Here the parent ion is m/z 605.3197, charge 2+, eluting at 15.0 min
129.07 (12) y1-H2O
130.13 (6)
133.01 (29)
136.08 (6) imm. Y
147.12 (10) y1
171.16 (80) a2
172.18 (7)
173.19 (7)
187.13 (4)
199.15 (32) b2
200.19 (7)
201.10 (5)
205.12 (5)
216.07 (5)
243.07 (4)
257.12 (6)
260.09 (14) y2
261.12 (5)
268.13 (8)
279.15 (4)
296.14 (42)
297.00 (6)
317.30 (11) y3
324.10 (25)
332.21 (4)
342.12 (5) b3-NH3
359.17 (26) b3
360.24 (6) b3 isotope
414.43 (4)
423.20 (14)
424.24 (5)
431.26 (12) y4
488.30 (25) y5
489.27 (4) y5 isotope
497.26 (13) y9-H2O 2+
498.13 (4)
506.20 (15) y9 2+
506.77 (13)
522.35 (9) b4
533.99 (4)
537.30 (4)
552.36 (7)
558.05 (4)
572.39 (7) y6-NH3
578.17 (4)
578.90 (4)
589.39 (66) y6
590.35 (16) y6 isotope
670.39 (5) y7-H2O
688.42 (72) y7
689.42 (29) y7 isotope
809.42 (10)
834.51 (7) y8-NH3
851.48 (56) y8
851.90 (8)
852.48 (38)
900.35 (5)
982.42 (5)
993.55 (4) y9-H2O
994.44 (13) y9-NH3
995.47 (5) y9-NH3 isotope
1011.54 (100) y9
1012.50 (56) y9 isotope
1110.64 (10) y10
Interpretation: VVC[Carbamidomethyl]YVTGNGLK
Certainty: 0.99
Modifications: carbamidomethylation on C3 | Chemical formula: C53H88N14O16S | Monoisotopic mass: 1208.6223 Da | Explained intensity: 70% | Bond coverage: 10 of 10 | Protein: Threonine synthase (Nmar_1549, A9A4Z1) | Species: Nitrosopumilus maritimus | Observed mass: 1208.625 Da

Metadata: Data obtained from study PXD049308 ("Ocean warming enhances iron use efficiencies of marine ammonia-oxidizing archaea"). Species: Nitrosopumilus maritimus SCM1. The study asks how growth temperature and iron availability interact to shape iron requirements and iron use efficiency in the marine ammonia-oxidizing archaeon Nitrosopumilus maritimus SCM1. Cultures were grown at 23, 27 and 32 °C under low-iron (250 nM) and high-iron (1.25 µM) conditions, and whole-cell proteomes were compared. Sample conditions: strain: SCM1; material: whole cells; medium: trace metal clean medium with 1 mM ammonia. Proteins were subjected to digestion with trypsin. The data come from Orbitrap Fusion. Fragment tolerance: 0.5 m/z.